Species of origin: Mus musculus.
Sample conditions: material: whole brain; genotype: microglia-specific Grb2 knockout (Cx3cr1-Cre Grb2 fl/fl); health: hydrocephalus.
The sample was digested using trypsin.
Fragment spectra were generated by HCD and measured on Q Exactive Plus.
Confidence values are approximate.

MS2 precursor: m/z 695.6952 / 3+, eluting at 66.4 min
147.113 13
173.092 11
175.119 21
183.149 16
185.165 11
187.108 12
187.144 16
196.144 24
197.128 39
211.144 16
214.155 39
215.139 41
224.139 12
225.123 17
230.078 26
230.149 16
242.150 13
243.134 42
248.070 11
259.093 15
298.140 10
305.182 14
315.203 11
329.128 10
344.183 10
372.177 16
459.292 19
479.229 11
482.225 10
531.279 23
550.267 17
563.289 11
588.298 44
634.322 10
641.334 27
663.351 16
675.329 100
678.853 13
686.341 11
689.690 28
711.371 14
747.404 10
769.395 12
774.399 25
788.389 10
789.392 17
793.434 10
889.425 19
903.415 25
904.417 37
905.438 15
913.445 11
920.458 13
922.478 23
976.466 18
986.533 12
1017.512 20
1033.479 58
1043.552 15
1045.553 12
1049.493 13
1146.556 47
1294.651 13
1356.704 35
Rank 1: QIEETKPLLGSDVSGPEGTK (secure, 99%)
Formula: C89H149N23O34
Precursor error: +0.0 ppm
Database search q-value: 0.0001
Protein match: C-Maf-inducing protein (Cmip, Q9D486)
Residues: 14-33
Order taken from the database: Q1-I2, E3-K6, P7-L8, P16-E17, G18-T19
Fragment ions:
147.11 y(1)
183.15 int PL-CO
187.11 int VS
211.14 int PL
214.16 a(2)
215.14 int IE-CO
224.14 b(2)-H2O
225.12 b(2)-NH3
230.15 y(2)-H2O
242.15 b(2)
243.13 int IE
259.09 int EE
305.18 y(3)
372.18 int IEE
482.23 b(4)-H2O
531.28 y(5)
588.30 y(6)
675.33 y(7)
678.85 y(14) 2+
689.69 precursor-H2O 3+
711.37 b(6)-H2O
769.40 b(15)-NH3 2+
774.40 y(8)
889.43 y(9)
976.47 y(10)
1033.48 y(11)
1146.56 y(12)
1294.65 b(12)-NH3
1356.70 y(14)